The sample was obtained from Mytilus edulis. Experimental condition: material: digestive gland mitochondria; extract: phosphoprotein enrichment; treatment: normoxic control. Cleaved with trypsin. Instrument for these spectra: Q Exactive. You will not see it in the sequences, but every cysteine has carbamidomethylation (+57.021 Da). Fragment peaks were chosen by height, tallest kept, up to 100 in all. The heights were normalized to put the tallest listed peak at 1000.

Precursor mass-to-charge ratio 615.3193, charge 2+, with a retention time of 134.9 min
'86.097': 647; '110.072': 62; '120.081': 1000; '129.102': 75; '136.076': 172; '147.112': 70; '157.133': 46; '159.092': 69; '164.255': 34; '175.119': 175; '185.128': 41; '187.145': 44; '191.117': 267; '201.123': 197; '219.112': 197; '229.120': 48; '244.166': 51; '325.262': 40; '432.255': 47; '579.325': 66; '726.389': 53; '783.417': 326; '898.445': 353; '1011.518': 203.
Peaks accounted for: 175.119 is y1; 432.255 is y4; 579.325 is y5; 726.389 is y6; 783.417 is y7; 898.445 is y8; 1011.518 is y9; 219.112 is b2; 191.117 is a2; 157.133 is int(AL-CO); 185.128 is int(AL); 201.123 is int(SI); 229.120 is int(LD); 86.097 is immonium L/I; 120.081 is immonium F
Peptide: FALDGFFGSIR
Chance of being right: 0.99
Modifications: none; Elemental formula: C59H84N14O15; Monoisotopic mass: 1228.6241 Da; Backbone bonds with an ion: 7 of 10; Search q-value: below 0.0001; Precursor neutral mass: 1228.624 Da; Order not fixed by the main ion series: F1-A2, G8-I10